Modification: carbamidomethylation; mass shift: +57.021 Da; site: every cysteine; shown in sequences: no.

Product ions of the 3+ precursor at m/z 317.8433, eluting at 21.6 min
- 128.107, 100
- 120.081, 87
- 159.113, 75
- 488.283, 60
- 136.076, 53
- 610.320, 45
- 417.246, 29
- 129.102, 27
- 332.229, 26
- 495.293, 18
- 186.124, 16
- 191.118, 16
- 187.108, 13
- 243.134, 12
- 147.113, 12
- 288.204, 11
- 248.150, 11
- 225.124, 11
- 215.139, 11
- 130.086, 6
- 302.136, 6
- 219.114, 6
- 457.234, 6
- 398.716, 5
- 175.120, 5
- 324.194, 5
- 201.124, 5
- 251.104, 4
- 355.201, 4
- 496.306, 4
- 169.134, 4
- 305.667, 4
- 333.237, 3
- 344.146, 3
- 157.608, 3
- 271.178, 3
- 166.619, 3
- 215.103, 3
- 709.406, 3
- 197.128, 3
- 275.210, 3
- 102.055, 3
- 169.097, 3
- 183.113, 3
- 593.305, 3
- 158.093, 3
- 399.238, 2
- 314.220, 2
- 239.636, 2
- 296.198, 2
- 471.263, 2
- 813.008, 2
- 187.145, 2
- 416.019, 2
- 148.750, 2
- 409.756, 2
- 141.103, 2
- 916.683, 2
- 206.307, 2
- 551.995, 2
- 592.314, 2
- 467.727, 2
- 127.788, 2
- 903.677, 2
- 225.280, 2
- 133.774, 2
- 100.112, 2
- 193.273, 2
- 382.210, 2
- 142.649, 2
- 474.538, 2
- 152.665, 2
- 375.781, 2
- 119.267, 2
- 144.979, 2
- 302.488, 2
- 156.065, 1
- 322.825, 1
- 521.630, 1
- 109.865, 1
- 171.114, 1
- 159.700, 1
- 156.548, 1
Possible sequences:
1. [Acetyl]-LSVDYGKK (prob. 0.99)
Modified residues: acetylation on the N-terminus | Formula: C43H70N10O14 | Calculated mass: 950.5073 Da | Precursor mass error: +0.8 ppm | Bond coverage: 7 of 7
Peaks accounted for: 128.11: a1, 129.10: y1-H2O, 130.09: y1-NH3, 136.08: Y immonium, 147.11: y1, 159.11: SV-CO internal, 166.62: y3²⁺, 169.10: SV-H2O internal, 186.12: GK internal, 187.11: SV internal, 215.10: VD internal, 215.14: a2, 225.12: b2-H2O, 239.64: y4-NH3²⁺, 243.13: b2, 248.15: y4²⁺, 275.21: y2, 302.14: SVD internal, 305.67: y5²⁺, 314.22: y3-H2O, 324.19: b3-H2O, 332.23: y3, 355.20: y6²⁺, 398.72: y7²⁺, 457.23: b4, 495.29: y4, 592.31: y5-H2O, 610.32: y5

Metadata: The sample derives from Homo sapiens. Proteins were digested with trypsin. Fragmentation: HCD.